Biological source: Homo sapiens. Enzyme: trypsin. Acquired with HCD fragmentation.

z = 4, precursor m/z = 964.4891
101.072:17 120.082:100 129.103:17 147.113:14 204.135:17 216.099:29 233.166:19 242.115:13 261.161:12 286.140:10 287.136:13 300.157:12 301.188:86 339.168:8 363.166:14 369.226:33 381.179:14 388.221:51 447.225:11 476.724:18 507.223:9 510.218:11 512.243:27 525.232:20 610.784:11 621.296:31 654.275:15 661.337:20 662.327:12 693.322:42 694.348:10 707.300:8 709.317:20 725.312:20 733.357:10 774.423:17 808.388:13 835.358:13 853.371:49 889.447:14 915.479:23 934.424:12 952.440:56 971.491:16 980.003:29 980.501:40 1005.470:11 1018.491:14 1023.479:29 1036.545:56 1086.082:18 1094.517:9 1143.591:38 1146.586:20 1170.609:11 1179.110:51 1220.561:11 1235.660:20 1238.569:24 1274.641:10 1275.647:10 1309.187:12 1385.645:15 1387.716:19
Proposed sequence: SGPPGEEAQVASQFIADVIENSQIIQKEDLC[+57.0215]ISPGK [almost certain, 99%]
Calculated monoisotopic mass: 3853.9044 Da | Precursor mass error: +5.9 ppm | Matched intensity: 81% | Bonds covered: 26 of 35 | Protein's organism: Homo sapiens
Peak assignments:
101.072 17 Imm-Q
120.082 100 Imm-F
129.103 17 y1-H2O
147.113 14 y1
204.135 17 y2
216.099 29 int SQ
233.166 19 int FI-CO
242.115 13 b3
261.161 12 int FI
286.140 10 int ADV
287.136 13 int ASQ
300.157 12 int IAD
301.188 86 y3
339.168 8 b4
363.166 14 int SQF
369.226 33 n/a
381.179 14 int PPGE
388.221 51 y4
447.225 11 int FIAD
476.724 18 n/a
507.223 9 b6-H2O
510.218 11 int PPGEE
512.243 27 n/a
525.232 20 b6
610.784 11 n/a
621.296 31 n/a
654.275 15 b7
661.337 20 y6
662.327 12 n/a
693.322 42 n/a
694.348 10 n/a
707.300 8 b8-H2O
709.317 20 n/a
725.312 20 b8
733.357 10 n/a
774.423 17 y7
808.388 13 n/a
835.358 13 b9-H2O
853.371 49 b9
889.447 14 y8
915.479 23 y16^2
934.424 12 b10-H2O
952.440 56 b10
971.491 16 y17-NH3^2
980.003 29 y17^2
980.501 40 y17^2 iso1
1005.470 11 b11-H2O
1018.491 14 y9
1023.479 29 b11
1036.545 56 y18^2
1086.082 18 y19^2
1094.517 9 n/a
1143.591 38 y20^2
1146.586 20 y10
1170.609 11 n/a
1179.110 51 y21^2
1220.561 11 b13-H2O
1235.660 20 y22^2
1238.569 24 b13
1274.641 10 y11
1275.647 10 y11 iso1
1309.187 12 y23^2
1385.645 15 b14
1387.716 19 n/a